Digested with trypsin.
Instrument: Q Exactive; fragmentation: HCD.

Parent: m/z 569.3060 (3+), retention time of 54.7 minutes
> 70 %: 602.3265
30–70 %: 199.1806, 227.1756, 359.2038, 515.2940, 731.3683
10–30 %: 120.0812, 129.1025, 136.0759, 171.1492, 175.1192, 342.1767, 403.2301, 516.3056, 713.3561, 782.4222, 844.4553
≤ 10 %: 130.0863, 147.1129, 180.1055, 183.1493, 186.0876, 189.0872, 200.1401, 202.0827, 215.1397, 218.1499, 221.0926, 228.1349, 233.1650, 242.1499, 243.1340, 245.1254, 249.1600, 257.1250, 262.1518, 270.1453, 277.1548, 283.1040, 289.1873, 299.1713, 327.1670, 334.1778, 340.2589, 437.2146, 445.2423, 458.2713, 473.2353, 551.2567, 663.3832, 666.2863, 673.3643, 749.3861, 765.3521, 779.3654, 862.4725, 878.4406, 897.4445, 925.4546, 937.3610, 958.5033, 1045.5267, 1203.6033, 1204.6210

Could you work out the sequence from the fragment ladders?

The precursor ion at m/z 569.3060 carries charge 3+, so its neutral mass is 1704.896 Da.

Stepping through the y ions from the C-terminus, beginning from water plus a proton (19.018):
y1 175.1192: +156.1014 = R
y2 262.1518: +87.0326 = S
y3 359.2038: +97.0520 = P
y4 458.2713: +99.0675 = V
y5 515.2940: +57.0227 = G
y6 602.3265: +87.0325 = S
y7 731.3683: +129.0418 = possibly E
y8 844.4553: +113.0870 = L/I
y9 958.5033: +114.0480 = N
y10 1045.5267: +87.0234 = S
y12 1203.6033: +158.0766 = a gap consistent with A + S, or G + T
MH+ exceeds the last y ion by 502.30, corresponding to residues left unassigned

b series, reading in from the N-terminus, initial value a proton (1.007):
b2 227.1756: +226.1683 = possibly L/I + L/I
b3 340.2589: +113.0833 = L/I
b ion 862.4725: +522.2136 = residues left unassigned

Between the cleavages of b 340.2589 and y 1203.6033, by the precursor mass: 163.05 = Y

Partial sequence: [gap 226.1683]LY[gap 158.0766]SNL[gap 129.0418]SGVPSR. Any L could be I.

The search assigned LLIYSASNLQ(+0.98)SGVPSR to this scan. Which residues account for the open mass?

LL accounts for the 226.1683 gap (calc. 226.168).
SA accounts for the 158.0766 gap (calc. 158.069).
Q(+0.98) accounts for the 129.0418 gap (calc. 129.043).
Its calculated mass is 1704.905 Da, and the precursor gives 1704.896.

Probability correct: 0.99
Marked peaks: 136.0759 [immonium Y], 175.1192 [y1], 180.1055 [y3^2], 199.1806 [a2], 200.1401 [int(NL-28)], 202.0827 [int(SN)], 215.1397 [int(LQ(+0.98)-28)], 227.1756 [b2], 228.1349 [int(NL)], 243.1340 [int(LQ(+0.98))], 245.1254 [y2-17], 249.1600 [int(IY-28)], 262.1518 [y2], 277.1548 [int(IY)], 340.2589 [b3], 342.1767 [y3-17], 359.2038 [y3], 458.2713 [y4], 515.2940 [y5], 602.3265 [y6], 713.3561 [y7-18], 731.3683 [y7], 844.4553 [y8], 862.4725 [b8], 958.5033 [y9], 1045.5267 [y10], 1203.6033 [y12]